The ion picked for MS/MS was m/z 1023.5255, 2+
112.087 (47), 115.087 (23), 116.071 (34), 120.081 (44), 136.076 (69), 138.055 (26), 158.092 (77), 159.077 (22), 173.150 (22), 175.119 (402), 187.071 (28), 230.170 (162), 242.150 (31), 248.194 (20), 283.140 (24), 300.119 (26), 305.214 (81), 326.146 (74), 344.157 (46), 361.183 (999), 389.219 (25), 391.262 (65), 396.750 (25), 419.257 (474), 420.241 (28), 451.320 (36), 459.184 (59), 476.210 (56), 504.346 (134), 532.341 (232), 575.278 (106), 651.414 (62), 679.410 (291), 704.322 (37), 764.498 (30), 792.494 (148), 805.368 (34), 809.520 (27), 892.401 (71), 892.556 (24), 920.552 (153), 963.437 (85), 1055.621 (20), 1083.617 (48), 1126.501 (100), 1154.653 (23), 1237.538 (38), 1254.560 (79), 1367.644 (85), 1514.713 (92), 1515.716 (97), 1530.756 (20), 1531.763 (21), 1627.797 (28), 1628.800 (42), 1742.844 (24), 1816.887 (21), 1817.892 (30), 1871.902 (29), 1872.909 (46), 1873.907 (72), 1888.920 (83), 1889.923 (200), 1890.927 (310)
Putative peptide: (tmtpro)-NIFLQYASTEVDGER
Match confidence: 0.99
Monoisotopic mass: 2045.0390 Da | Precursor error: -1.3 ppm | Bonds covered: 13 of 14 | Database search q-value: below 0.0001 | Protein: Electrogenic aspartate/glutamate antiporter SLC25A12, mitochondrial (SLC25A12, O75746) | Taxon: Homo sapiens | Residues the ladder does not order: G13-E14
Peak assignments: 361.183 [y3] | 419.257 [b1] | 175.119 [y1] | 679.410 [b3] | 532.341 [b2] | 920.552 [b5] | 792.494 [b4] | 504.346 [a2] | 575.278 [y5] | 1126.501 [y10] | 1515.716 [y13 13C] | 1514.713 [y13] | 963.437 [y9] | 1367.644 [y12] | 305.214 [tag ion] | 1254.560 [y11] | 158.092 [y1-NH3] | 892.401 [y8] | 136.076 [imm Y] | 391.262 [a1] | 651.414 [a3] | 459.184 [y4-NH3] | 476.210 [y4] | 1083.617 [b6] | 112.087 [imm R-NH3] | 344.157 [y3-NH3] | 120.081 [imm F] | 1628.800 [y14 13C] | 1237.538 [y11-NH3] | 704.322 [y6] | 805.368 [y7] | 242.150 [int(LQ)] | 764.498 [a4] | 187.071 [int(GE)] | 1627.797 [y14] | 389.219 [int(FLQ)] | 892.556 [a5] | 1154.653 [b7] | 159.077 [int(AS)] | 1055.621 [a6]

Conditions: The sample derives from Homo sapiens. The protease here was trypsin. Note that the data were acquired on Orbitrap Exploris 480 with HCD fragmentation.